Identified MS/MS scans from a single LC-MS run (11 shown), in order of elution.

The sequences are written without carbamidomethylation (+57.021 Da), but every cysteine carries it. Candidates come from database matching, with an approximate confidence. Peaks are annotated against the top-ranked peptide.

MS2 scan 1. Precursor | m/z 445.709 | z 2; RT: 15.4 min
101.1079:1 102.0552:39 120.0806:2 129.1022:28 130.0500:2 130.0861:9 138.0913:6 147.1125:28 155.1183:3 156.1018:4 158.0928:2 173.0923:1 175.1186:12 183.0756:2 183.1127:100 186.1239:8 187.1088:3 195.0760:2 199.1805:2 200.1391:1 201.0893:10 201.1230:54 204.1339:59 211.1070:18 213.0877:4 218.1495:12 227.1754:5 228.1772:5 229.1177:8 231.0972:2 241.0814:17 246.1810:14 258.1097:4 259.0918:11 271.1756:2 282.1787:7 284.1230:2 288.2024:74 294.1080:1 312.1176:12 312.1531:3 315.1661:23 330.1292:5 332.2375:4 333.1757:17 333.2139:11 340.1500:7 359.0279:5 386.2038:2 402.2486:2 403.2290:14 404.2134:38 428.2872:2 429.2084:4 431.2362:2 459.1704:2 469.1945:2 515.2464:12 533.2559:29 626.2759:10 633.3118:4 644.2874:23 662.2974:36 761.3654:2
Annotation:
147.1125	y1
204.1339	y2
333.1757	y3
404.2134	y4
533.2559	y5
662.2974	y6
761.3654	y7
229.1177	b2
129.1022	y1-H2O
130.0861	y1-NH3
186.1239	y2-H2O
187.1088	y2-NH3
315.1661	y3-H2O
386.2038	y4-H2O
515.2464	y5-H2O
644.2874	y6-H2O
211.1070	b2-H2O
340.1500	b3-H2O
469.1945	b4-H2O
102.0552	a1
201.1230	a2
231.0972	int(EE-CO)
241.0814	int(EE-H2O)
258.1097	int(AEG)
259.0918	int(EE)
312.1176	int(EEA-H2O)
330.1292	int(EEA)
459.1704	int(EEAE)
101.1079	imm(K)
Candidate: EVEEAEGK, near certain, 99%
Precursor neutral mass: 889.403 Da

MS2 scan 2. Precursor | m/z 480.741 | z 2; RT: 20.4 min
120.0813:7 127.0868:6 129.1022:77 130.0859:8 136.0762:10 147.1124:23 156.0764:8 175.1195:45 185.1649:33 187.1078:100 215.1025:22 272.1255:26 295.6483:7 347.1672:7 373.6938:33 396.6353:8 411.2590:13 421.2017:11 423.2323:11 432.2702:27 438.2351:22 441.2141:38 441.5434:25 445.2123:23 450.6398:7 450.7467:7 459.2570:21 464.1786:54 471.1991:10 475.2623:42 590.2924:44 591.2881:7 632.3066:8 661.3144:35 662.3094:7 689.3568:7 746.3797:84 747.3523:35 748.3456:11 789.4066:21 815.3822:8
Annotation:
175.1195	y1
347.1672	y3
475.2623	y4
590.2924	y5
295.6483	y5 2+
689.3568	y6
746.3797	y7
373.6938	y7 2+
423.2323	y8 2+
215.1025	b2
272.1255	b3
187.1078	a2
Candidate: DVGVDKGDR, near certain, 99%
Precursor neutral mass: 959.467 Da

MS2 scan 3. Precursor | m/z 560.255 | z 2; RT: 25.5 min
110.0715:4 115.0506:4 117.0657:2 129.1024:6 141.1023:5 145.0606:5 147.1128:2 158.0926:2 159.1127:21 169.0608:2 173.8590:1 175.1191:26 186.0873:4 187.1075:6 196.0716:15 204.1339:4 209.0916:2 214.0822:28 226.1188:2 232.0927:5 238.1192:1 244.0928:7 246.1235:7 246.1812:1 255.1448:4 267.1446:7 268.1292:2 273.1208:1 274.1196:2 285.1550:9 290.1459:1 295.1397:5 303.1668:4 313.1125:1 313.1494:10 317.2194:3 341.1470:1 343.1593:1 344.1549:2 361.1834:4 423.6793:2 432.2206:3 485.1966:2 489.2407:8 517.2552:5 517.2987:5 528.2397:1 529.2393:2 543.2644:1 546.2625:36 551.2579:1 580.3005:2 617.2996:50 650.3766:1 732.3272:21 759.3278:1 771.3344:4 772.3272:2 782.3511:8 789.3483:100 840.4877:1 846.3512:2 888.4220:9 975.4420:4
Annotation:
175.1191	y1
290.1459	y2
361.1834	y3
432.2206	y4
489.2407	y5
546.2625	y6
617.2996	y7
732.3272	y8
789.3483	y9
888.4220	y10
975.4420	y11
145.0606	b2
232.0927	b3
759.3278	b10
158.0926	y1-NH3
273.1208	y2-NH3
344.1549	y3-NH3
529.2393	y6-NH3
771.3344	y9-H2O
772.3272	y9-NH3
214.0822	b3-H2O
313.1494	b4-H2O
485.1966	b6-H2O
117.0657	a2
115.0506	int(GG)
159.1127	int(SV-CO)
186.0873	int(AGG)
187.1075	int(SV)
244.0928	int(GDA)
343.1593	int(VGDA)
Candidate: GSSVGDAGGAADR, near certain, 99%
Precursor neutral mass: 1118.495 Da

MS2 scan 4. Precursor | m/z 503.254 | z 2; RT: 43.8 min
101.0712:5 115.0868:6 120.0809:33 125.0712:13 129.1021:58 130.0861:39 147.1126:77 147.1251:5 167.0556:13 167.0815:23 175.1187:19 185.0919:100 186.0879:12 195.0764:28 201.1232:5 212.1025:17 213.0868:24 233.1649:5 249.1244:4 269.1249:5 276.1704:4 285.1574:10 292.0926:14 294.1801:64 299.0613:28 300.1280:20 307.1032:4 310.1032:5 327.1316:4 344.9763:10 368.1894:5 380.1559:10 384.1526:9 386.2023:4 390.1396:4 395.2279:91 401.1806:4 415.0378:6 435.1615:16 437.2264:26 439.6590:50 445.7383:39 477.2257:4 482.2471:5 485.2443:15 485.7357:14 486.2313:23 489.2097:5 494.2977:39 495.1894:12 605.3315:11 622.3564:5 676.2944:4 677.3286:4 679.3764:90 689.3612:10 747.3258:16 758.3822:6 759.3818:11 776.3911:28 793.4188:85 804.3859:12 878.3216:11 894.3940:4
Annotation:
147.1126	y1
294.1801	y2
395.2279	y3
494.2977	y4
622.3564	y5
679.3764	y6
793.4188	y7
445.7383	y8 2+
213.0868	b2
327.1316	b3
384.1526	b4
129.1021	y1-H2O
130.0861	y1-NH3
276.1704	y2-H2O
605.3315	y5-NH3
776.3911	y7-NH3
437.2264	y8-NH3 2+
195.0764	b2-H2O
310.1032	b3-NH3
495.1894	b5-NH3
185.0919	a2
186.0879	int(GQ)
201.1232	int(VT)
212.1025	int(PN)
249.1244	int(TF)
269.1249	int(PNG)
285.1574	int(GQV)
300.1280	int(NGQ)
386.2023	int(GQVT)
101.0712	imm(Q)
120.0809	imm(F)
Candidate: DPNGQVTFK, near certain, 99%
Precursor neutral mass: 1004.493 Da

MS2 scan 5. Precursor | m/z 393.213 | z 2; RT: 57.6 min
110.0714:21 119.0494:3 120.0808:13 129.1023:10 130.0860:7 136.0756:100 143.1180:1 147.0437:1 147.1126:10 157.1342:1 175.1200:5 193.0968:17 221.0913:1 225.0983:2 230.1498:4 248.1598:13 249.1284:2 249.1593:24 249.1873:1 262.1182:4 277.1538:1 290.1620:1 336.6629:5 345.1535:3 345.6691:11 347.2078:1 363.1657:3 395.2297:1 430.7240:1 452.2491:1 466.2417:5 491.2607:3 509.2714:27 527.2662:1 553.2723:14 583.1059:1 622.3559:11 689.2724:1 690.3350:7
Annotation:
147.1126	y1
248.1598	y2
395.2297	y3
452.2491	y4
509.2714	y5
622.3559	y6
277.1538	b2
129.1023	y1-H2O
130.0860	y1-NH3
230.1498	y2-H2O
491.2607	y5-H2O
249.1593	a2
262.1182	int(GGF)
363.1657	int(GGFT)
120.0808	imm(F)
136.0756	imm(Y)
Candidate: YLGGFTK, near certain, 99%
Precursor neutral mass: 784.411 Da

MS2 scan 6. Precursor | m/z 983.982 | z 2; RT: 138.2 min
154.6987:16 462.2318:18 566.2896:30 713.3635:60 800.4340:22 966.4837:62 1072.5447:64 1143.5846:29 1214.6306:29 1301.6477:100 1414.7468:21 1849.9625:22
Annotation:
800.4340	y9
1072.5447	y12
1143.5846	y13
1214.6306	y14
1301.6477	y15
1414.7468	y16
Candidate: GSSSAYLSAASNAAQAAAAAAR, very likely, 90%
Precursor neutral mass: 1965.949 Da

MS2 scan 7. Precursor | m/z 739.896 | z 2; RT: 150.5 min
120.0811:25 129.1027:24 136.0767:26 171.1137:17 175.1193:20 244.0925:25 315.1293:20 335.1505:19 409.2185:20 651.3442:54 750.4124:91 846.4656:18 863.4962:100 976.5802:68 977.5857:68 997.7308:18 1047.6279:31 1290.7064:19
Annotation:
175.1193	y1
409.2185	y3
651.3442	y5
750.4124	y6
863.4962	y7
976.5802	y8
1290.7064	y11
846.4656	y7-NH3
244.0925	int(NE)
315.1293	int(NEA)
136.0767	imm(Y)
977.5857	y8 isotope
Candidate: STNEALLVIEAYR, near certain, 99%
Precursor neutral mass: 1477.777 Da

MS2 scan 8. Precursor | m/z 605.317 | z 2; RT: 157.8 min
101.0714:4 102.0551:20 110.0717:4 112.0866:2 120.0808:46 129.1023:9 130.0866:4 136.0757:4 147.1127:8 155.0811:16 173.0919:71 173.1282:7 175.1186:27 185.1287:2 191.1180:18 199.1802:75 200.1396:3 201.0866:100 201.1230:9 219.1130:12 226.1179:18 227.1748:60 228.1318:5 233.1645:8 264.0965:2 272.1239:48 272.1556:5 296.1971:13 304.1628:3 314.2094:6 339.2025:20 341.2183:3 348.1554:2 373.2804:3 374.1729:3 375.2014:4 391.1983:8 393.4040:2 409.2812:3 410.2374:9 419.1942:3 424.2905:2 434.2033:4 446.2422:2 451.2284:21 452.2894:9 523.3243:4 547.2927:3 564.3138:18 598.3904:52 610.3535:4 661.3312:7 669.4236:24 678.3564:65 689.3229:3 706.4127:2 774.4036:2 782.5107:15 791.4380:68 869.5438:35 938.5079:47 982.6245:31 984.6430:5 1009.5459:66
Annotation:
175.1186	y1
304.1628	y2
451.2284	y3
564.3138	y4
678.3564	y5
791.4380	y6
938.5079	y7
1009.5459	y8
201.0866	b2
272.1239	b3
419.1942	b4
434.2033	y3-NH3
547.2927	y4-NH3
661.3312	y5-NH3
173.0919	a2
391.1983	a4
191.1180	int(AF-CO)
200.1396	int(LN-CO)
219.1130	int(AF)
228.1318	int(LN)
341.2183	int(LNI)
348.1554	int(EAF)
375.2014	int(FLN)
446.2422	int(AFLN)
102.0551	imm(E)
112.0866	imm(R-NH3)
120.0808	imm(F)
Candidate: AEAFLNIFER, near certain, 99%
Precursor neutral mass: 1208.619 Da

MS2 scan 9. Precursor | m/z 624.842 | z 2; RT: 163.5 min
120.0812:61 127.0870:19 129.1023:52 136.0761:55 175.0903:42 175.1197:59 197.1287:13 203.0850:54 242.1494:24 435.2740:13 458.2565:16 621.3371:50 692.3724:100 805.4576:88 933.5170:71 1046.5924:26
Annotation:
175.1197	y1
435.2740	y3
621.3371	y5
692.3724	y6
805.4576	y7
933.5170	y8
1046.5924	y9
203.0850	b2
458.2565	y8-H2O 2+
175.0903	a2
242.1494	int(IQ)
120.0812	imm(F)
Candidate: AMIQLAGELFR, near certain, 99%
Precursor neutral mass: 1247.669 Da

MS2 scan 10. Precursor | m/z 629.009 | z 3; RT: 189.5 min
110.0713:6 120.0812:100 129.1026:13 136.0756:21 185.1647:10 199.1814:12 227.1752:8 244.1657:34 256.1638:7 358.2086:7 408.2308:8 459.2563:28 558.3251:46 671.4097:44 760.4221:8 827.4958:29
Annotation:
244.1657	y2
358.2086	y3
459.2563	y4
558.3251	y5
671.4097	y6
827.4958	y8
227.1752	b2
129.1026	y1-H2O
199.1814	a2
120.0812	imm(F)
136.0756	imm(Y)
Candidate: LLYDTFSAFGVIVTNPK, very likely, 90%
Precursor neutral mass: 1884.005 Da

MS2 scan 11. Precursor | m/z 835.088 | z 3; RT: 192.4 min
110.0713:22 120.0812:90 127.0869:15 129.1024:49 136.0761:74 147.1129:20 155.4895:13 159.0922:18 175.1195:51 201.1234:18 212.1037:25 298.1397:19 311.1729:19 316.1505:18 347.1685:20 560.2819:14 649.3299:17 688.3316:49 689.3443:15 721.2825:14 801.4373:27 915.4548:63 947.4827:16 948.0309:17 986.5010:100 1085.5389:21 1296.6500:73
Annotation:
175.1195	y1
347.1685	y3
560.2819	y5
688.3316	y6
801.4373	y7
915.4548	y8
986.5010	y9
1296.6500	y12
201.1234	b2
316.1505	b3
947.4827	b8
1085.5389	y19-H2O 2+
298.1397	b3-H2O
212.1037	int(PN)
311.1729	int(PNV)
120.0812	imm(F)
Candidate: LSDIEEFILM[Oxidation]PNVANLQNVGDR, near certain, 99%
Precursor neutral mass: 2502.242 Da

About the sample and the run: Cleavage enzyme: trypsin. Instrument = Q Exactive.